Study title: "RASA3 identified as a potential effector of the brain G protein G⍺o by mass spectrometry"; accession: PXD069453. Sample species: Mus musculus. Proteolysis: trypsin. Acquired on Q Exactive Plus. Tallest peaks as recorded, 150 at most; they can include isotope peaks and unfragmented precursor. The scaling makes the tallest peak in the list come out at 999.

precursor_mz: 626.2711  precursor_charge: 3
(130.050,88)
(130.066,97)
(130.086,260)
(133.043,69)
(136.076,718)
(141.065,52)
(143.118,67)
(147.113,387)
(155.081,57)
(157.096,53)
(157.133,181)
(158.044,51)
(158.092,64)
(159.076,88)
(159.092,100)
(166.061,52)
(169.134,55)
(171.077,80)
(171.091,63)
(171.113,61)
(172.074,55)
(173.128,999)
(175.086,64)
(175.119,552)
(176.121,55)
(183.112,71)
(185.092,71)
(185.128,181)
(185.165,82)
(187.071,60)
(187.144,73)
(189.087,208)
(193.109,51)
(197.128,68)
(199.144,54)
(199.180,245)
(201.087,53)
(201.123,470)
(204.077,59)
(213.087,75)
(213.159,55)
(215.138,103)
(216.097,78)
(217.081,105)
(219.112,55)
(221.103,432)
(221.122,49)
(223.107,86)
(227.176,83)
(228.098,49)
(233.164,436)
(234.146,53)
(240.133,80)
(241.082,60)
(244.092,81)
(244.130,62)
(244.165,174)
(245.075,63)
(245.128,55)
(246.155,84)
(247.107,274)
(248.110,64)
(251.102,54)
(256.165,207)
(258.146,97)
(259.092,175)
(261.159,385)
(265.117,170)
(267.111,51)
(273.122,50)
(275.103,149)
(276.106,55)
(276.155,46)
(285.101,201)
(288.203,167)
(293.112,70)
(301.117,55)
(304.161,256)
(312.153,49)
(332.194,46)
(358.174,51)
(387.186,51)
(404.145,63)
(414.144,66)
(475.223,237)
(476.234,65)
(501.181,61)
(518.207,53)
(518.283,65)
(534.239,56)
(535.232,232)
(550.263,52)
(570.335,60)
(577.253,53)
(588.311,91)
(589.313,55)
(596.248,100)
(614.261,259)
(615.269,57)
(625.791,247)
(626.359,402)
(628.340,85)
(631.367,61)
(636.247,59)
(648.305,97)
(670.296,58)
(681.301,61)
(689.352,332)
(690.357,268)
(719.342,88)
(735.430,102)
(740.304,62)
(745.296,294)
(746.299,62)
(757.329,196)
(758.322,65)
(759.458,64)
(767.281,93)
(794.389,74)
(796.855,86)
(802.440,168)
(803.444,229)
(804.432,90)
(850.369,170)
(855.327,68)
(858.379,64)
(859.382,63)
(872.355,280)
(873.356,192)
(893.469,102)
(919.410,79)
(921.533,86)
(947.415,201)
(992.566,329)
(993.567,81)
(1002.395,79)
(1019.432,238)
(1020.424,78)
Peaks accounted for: 147.113 = y1 +K, 261.159 = y2 +N, 535.232 = y4 +C[+57.0215]N, 648.305 = y5 +I, 872.355 = y7 +D[+21.9819]S, 1019.432 = y8 +F, 796.855 = y13^2, 285.101 = b2 +M[+15.9949]H, 414.144 = b3 +E, 501.181 = b4 +S, 614.261 = b5 +L, 745.296 = b6 +M, 858.379 = b7 +L, 130.086 = y1-17, 244.130 = y2-17, 358.174 = y3-17, 518.207 = y4-17, 855.327 = y7-17, 1002.395 = y8-17, 221.103 = b2-64, 550.263 = b5-64, 596.248 = b5-18, 681.301 = b6-64, 794.389 = b7-64, 133.043 = imm. C(cam), 615.269 = b5 isotope, 746.299 = b6 isotope, 859.382 = b7 isotope, 873.356 = y7 isotope
Top hit: M[+15.9949]HESLMLFDSIC[+57.0215]NNK plus a sodium ion in place of a proton (+21.982 Da), site not determined
Posterior probability: 85%
Other possibilities: none close
Protein match: Guanine nucleotide-binding protein G(o) subunit alpha (Gnao1, P18872)
Organism: Mus musculus